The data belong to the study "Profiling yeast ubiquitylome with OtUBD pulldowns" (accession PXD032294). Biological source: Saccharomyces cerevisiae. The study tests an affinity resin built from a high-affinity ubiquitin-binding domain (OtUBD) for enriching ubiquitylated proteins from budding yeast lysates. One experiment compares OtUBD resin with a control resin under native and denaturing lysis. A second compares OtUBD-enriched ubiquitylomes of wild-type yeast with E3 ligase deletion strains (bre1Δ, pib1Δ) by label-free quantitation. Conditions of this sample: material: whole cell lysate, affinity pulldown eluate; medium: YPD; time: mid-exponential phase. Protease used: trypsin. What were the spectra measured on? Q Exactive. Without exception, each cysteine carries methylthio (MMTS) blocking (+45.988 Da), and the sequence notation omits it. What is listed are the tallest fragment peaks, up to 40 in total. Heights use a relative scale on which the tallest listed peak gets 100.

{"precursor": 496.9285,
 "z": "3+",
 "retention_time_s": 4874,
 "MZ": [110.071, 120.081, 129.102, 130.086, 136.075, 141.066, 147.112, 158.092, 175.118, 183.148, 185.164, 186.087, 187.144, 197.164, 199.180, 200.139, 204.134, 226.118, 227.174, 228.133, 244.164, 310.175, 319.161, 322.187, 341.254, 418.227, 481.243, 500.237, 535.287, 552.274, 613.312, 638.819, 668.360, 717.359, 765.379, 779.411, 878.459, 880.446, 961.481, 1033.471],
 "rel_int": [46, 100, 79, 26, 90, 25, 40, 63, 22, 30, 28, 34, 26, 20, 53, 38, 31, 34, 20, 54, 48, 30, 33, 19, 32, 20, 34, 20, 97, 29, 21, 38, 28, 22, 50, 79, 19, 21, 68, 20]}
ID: LPSSLDQNVPQYK [probable]
Modifications: none | Formula: C66H105N17O22 | Precursor mass error: +1.1 ppm | Matched intensity: 27% | Protein: E3 ubiquitin-protein ligase RSP5 (RSP5, P39940) | Protein positions: 420-432 | Residues whose order the peaks leave open: L1-D6, Q7-V9, P10-Q11
Peaks accounted for:
535.287 → y4
136.075 → immonium Y
129.102 → y1-H2O
147.112 → y1
183.148 → a2
310.175 → y2
130.086 → y1-NH3
613.312 → b6
500.237 → internal-PSSLD